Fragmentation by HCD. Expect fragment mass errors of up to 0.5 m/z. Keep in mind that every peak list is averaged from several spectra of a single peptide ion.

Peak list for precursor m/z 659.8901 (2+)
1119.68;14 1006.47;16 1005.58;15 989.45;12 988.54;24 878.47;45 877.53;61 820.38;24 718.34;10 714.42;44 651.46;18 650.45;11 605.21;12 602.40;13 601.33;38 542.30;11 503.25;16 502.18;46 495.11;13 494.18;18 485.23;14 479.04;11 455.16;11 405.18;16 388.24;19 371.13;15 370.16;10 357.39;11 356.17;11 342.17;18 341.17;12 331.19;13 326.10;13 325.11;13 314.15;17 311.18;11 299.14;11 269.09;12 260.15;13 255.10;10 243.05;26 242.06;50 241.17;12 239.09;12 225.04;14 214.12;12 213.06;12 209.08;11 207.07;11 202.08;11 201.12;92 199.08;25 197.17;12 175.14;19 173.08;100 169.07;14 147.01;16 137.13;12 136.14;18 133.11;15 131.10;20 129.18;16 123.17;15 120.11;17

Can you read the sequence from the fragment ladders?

The 2+ precursor at m/z 659.8901 corresponds to a neutral mass of 1317.766 Da.

y ladder, read from the C-terminal end, beginning with water plus a proton (19.018):
y1 147.01: +127.99 = K/Q
y2 260.15: +113.14 = L/I
y3 388.24: +128.09 = K/Q
y4 502.18: +113.94 = N
y5 601.33: +99.15 = V
y6 714.42: +113.09 = L/I
y7 877.53: +163.11 = Y
y8 1005.58: +128.05 = K/Q
Subtract the last y ion from the whole peptide (MH+): 313.19 = an unread stretch

Stepping through the b ions from the N-terminus, beginning from a proton (1.007):
b2 201.12: +200.11 = a gap that could be A + E, or C + P, or L/I + S, or T + V
b3 314.15: +113.03 = L/I
b5 605.21: +291.06 = a gap that could be K/Q + Y
b6 718.34: +113.13 = L/I

Sequence with mass gaps: [200.11 Da]L(K/Q)YLVN(K/Q)L(K/Q). L = Leu or Ile.

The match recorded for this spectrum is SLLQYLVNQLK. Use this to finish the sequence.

200.11 = SL (calculated 200.116)
Calculated mass 1317.766 Da; observed 1317.766 Da.

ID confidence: 99%
Assigned peaks: y1+ = 147.01, y2+ = 260.15, y3+ = 388.24, y4+ = 502.18, y5+ = 601.33, y6+ = 714.42, y7+ = 877.53, y8+ = 1005.58, b2+ = 201.12, b3+ = 314.15, b5+ = 605.21, b6+ = 718.34, y2-H2O+ = 242.06, y3-H2O+ = 370.16, y4-NH3+ = 485.23, y8-NH3+ = 988.54, a2+ = 173.08, immonium Y = 136.14, y4+ M+1 = 503.25, y5+ M+1 = 602.40, y8-NH3+ M+1 = 989.45